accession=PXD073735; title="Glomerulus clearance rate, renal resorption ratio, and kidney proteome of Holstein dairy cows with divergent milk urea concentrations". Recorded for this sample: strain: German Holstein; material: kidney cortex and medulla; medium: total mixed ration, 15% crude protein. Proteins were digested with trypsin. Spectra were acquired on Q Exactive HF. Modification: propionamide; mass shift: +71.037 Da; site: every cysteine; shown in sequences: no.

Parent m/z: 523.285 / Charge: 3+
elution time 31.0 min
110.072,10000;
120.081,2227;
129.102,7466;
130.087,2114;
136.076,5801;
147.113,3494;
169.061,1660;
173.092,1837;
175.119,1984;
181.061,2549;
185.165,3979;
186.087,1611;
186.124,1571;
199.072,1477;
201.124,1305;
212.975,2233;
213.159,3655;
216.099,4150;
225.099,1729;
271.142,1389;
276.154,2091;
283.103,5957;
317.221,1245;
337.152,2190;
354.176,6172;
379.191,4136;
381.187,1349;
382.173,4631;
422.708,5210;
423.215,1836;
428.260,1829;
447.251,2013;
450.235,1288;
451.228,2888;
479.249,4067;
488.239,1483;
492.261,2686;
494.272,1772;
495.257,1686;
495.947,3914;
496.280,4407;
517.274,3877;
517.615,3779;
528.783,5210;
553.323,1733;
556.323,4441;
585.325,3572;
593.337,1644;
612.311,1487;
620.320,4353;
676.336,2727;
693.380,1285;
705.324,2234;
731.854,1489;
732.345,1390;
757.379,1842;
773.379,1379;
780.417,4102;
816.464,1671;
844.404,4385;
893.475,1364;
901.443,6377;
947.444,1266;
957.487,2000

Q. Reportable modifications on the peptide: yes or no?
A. Yes, the peptide bears oxidation on M13.

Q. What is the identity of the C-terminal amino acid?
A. Arginine, symbol R.

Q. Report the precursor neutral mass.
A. Neutral mass = 3 × (m/z − 1.00728) = 1566.833 Da.

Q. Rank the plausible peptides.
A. QGNVLVISHQAVM[Oxidation]R
P(correct): 99%
Could also be: nothing close

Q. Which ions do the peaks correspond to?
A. 110.07 = H immonium, 169.06 = b2-NH3, 175.12 = y1, 185.17 = int. VL-CO, 186.09 = b2, 201.12 = int. IS, 213.16 = int. VL, 225.10 = int. SH, 271.14 = int. GNV, 283.10 = b3-NH3, 379.19 = y6++, 381.19 = b4-H2O, 382.17 = b4-NH3, 422.71 = y7++, 428.26 = y4-CH4SO, 447.25 = y8-CH4SO++, 479.25 = y8++, 492.26 = y4, 494.27 = b5-H2O, 495.26 = b5-NH3, 517.27 = parent-H2O+++, 528.78 = y9++, 553.32 = y10-CH4SO++, 556.32 = y5-CH4SO, 585.33 = y10++, 593.34 = b6-H2O, 620.32 = y5, 693.38 = y6-CH4SO, 757.38 = y6, 844.40 = y7, 957.49 = y8

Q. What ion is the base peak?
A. The ion H immonium gives the peak at m/z 110.072; it corresponds to the immonium ion of histidine.

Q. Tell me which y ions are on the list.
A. y1, y4, y5, y6, y7, y8, y9 and y10.